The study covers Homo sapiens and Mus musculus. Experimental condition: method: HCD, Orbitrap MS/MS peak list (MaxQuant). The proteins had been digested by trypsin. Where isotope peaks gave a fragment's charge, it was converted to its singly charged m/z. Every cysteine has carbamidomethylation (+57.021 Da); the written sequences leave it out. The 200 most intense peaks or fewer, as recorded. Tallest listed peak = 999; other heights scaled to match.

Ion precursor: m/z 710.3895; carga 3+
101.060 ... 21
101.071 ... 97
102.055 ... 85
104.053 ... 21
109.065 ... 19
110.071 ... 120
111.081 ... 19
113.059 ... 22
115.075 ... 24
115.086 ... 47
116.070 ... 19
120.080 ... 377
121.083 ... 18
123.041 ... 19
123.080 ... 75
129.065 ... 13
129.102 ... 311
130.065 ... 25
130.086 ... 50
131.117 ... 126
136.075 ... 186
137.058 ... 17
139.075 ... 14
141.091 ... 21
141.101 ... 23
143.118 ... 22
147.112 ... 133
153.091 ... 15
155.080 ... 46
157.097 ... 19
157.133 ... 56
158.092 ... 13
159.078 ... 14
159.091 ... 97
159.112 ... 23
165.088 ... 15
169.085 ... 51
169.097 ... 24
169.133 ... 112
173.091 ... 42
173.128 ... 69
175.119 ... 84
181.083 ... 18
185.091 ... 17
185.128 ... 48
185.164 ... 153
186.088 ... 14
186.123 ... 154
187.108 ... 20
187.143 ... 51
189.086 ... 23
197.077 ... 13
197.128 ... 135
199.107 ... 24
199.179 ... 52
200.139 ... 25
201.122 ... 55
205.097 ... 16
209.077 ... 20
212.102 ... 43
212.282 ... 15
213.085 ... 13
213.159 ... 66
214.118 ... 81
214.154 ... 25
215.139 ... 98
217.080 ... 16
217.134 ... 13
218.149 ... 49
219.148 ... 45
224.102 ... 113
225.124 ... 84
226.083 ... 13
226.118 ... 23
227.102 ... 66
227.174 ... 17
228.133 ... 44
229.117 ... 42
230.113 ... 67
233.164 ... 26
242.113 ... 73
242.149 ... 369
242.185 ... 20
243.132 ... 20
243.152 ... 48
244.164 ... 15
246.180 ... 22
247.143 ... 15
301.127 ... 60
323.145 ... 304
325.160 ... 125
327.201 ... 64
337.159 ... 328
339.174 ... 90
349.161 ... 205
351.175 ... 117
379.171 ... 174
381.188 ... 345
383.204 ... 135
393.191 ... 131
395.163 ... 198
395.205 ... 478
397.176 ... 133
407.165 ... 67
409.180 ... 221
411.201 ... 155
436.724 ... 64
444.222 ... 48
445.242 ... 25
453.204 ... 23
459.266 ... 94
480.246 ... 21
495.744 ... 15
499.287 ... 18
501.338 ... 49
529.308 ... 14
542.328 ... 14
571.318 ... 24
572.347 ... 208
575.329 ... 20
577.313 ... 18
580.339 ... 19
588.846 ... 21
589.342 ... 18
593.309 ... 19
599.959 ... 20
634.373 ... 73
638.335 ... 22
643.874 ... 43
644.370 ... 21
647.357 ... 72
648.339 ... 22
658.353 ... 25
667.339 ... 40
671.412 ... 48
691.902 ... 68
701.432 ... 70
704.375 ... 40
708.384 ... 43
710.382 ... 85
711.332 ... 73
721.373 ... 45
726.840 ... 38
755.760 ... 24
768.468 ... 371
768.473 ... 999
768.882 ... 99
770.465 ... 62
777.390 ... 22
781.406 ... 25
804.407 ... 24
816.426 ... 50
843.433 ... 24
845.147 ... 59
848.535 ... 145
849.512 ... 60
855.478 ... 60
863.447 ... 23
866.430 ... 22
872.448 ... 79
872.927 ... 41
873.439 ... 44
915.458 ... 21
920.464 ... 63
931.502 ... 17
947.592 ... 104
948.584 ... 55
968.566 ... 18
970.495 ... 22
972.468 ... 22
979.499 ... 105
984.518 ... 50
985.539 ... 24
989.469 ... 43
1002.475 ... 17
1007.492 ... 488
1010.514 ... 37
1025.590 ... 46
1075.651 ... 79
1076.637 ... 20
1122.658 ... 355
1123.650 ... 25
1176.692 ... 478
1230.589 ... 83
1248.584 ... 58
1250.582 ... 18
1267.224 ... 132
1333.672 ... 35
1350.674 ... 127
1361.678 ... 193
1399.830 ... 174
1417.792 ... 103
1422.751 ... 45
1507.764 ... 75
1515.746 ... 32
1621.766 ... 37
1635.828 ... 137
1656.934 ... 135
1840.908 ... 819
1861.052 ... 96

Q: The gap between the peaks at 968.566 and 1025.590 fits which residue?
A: gap=57.024; residue=glycine (G); residue mass=57.021

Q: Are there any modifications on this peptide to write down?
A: No, none.

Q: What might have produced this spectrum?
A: MRLFVSEGSPGSLPVLAAAAR
P(correct): 99%

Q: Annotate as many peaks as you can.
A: 102.055 [immonium E], 104.053 [immonium M], 120.080 [immonium F], 121.083 [immonium F isotope], 158.092 [y1-NH3], 175.119 [y1], 201.122 [b3++], 214.118 [internal-AAA], 224.102 [internal-GSP-H2O], 242.113 [internal-GSP], 327.201 [internal-LAAA], 459.266 [y5], 495.744 [b9-NH3++], 572.347 [y6], 647.357 [b5], 671.412 [y7], 704.375 [precursor-H2O+++], 710.382 [precursor+++], 721.373 [b14-NH3++], 768.473 [y8], 863.447 [b7], 920.464 [b8], 968.566 [y10], 979.499 [a9], 989.469 [b9-H2O], 1007.492 [b9], 1025.590 [y11], 1122.658 [y12], 1230.589 [b12-H2O], 1248.584 [b12], 1361.678 [b13]

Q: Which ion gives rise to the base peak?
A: The signal at m/z 768.473 corresponds to y8, namely the last 8 residues (PVLAAAAR), charge 1+.

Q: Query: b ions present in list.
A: b3, b5, b7, b8, b9, b12 and b13.

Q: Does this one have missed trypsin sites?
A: 1 missed, following R2.

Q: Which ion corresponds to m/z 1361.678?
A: For m/z 1361.678, the assignment is b13: the first 13 residues (MRLFVSEGSPGSL), charge 1+.